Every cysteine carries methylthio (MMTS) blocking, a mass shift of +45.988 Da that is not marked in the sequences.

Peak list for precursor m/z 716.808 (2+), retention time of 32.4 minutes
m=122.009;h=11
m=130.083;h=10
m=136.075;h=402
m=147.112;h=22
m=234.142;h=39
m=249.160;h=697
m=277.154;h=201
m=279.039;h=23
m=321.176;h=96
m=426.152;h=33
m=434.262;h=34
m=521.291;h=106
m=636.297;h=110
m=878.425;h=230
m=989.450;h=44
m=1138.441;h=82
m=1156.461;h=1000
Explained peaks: 147.11 [y1+]; 234.14 [y2+]; 321.18 [y3+]; 434.26 [y4+]; 521.29 [y5+]; 878.43 [y8+]; 1156.46 [y10+]; 277.15 [b2+]; 426.15 [b3+]; 989.45 [y9-H2O+]; 1138.44 [y10-H2O+]; 249.16 [a2+]; 136.08 [imm Y]
Rank 1: YICENQDSISSK
Assignment confidence: 0.99
Modifications: only the fixed ones; Formula: C58H93N15O23S2; Theoretical neutral mass: 1431.6010 Da; Matched intensity: 95%; Bonds covered: 8 of 11; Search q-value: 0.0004; Neutral mass: 1431.601 Da

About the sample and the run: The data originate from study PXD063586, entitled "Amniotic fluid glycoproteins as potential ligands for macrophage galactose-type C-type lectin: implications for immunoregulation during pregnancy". The sample was taken from Homo sapiens. Lectin (MGL, WFL, VVL) pull-down from amniotic fluid; TCEP reduction, MMTS alkylation, trypsin digestion; Evosep One with PepSep C18 column (44 or 88 min gradient); Orbitrap Exploris 480, positive mode, DDA top 40, HCD. Conditions of this sample: material: amniotic fluid. The protease here was trypsin. Spectrometer: Orbitrap Exploris 480.